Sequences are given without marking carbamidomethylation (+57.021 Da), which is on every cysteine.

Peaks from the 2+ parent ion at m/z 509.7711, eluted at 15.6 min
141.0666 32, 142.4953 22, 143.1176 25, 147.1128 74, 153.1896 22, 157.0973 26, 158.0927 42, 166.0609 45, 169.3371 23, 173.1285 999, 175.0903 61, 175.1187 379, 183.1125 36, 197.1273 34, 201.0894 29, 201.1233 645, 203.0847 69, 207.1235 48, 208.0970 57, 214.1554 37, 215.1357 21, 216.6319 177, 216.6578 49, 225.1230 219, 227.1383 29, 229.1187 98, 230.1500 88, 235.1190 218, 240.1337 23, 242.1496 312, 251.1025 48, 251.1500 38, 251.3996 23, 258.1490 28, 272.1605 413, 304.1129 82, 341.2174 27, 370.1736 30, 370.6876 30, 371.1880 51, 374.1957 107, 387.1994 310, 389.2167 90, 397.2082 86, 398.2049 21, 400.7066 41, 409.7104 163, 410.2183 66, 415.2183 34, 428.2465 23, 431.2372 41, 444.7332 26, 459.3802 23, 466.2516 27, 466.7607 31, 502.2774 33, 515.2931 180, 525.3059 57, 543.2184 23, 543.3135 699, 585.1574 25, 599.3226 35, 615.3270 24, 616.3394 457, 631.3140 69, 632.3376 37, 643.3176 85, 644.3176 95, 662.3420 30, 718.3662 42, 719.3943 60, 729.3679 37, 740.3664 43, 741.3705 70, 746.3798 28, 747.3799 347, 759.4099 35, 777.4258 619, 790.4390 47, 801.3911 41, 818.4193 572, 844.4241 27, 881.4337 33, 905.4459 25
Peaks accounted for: 175.1187 -> y1, 387.1994 -> y3, 515.2931 -> y4, 258.1490 -> y4^2, 616.3394 -> y5, 747.3799 -> y6, 374.1957 -> y6^2, 818.4193 -> y7, 409.7104 -> y7^2, 466.2516 -> y8^2, 201.1233 -> b2, 272.1605 -> b3, 632.3376 -> b6, 844.4241 -> b8, 158.0927 -> y1-NH3, 370.1736 -> y3-NH3, 599.3226 -> y5-NH3, 729.3679 -> y6-H2O, 801.3911 -> y7-NH3, 400.7066 -> y7-H2O^2, 183.1125 -> b2-H2O, 173.1285 -> a2, 175.0903 -> int. AM-CO, 203.0847 -> int. AM, 230.1500 -> int. TK
Shortlist:
* SLAMTKPDR (very strong, 99%)
Mods: none | Molecular formula: C42H75N13O14S | Theoretical neutral mass: 1017.5277 Da | Precursor error: -0.1 ppm | Bonds covered: 7 of 8 | From protein: Cytoplasmic dynein 1 heavy chain 1 (DYNC1H1, E1BDX8) | Protein positions: 2063-2071 | Order taken from the database: P7-D8

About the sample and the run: The material is from Bos taurus. Recorded for this sample: material: anterior pituitary; time: 21 weeks of age. Digestion enzyme: trypsin. The instrument was Q Exactive HF, and the fragmentation method was HCD.